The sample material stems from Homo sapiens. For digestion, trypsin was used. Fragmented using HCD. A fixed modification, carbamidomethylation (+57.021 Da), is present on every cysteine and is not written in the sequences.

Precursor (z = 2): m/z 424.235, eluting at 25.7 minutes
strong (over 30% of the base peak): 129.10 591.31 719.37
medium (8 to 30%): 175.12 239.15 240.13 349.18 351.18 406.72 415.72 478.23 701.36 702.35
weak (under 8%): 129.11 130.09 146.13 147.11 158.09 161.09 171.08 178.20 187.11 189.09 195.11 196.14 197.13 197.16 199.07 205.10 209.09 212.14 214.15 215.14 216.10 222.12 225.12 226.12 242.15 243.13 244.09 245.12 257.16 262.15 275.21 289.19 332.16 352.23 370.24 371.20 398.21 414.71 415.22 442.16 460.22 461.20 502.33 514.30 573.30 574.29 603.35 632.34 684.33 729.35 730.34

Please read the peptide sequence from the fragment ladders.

The precursor ion (m/z 424.235, charge 2+) has a neutral mass of 846.455 Da.

The y series is read from the C-terminus and starts from water plus a proton (19.018):
y1 175.12: +156.10 = R
y2 262.15: +87.03 = S
y3 349.18: +87.03 = S
y4 478.23: +129.05 = E
y5 591.31: +113.08 = L/I
y6 719.37: +128.06 = Q
Subtract the last y ion from the whole peptide (MH+): 128.09 = K

b series from the N-terminal end, starting value H+ (1.007):
b2 257.16: +256.15 = a gap that may be K + Q (this step gives no order)
b3 370.24: +113.08 = L/I

This spectrum was matched to KQLESSR, which has a computed mass of 846.456 Da. Caveat: nothing in these steps tells L from I.

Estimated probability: 99%
Ion assignments: 129.11 is imm(R) | 158.09 is y1-NH3 | 175.12 is y1 | 214.15 is int QL-CO | 215.14 is int LE-CO | 225.12 is int LE-H2O | 239.15 is b2-H2O | 240.13 is b2-NH3 | 242.15 is int QL | 243.13 is int LE | 245.12 is y2-NH3 | 257.16 is b2 | 262.15 is y2 | 332.16 is y3-NH3 | 349.18 is y3 | 351.18 is y6-H2O²⁺ | 352.23 is b3-H2O | 370.24 is b3 | 415.72 is parent-NH3²⁺ | 460.22 is y4-H2O | 461.20 is y4-NH3 | 478.23 is y4 | 573.30 is y5-H2O | 574.29 is y5-NH3 | 591.31 is y5 | 701.36 is y6-H2O | 702.35 is y6-NH3 | 719.37 is y6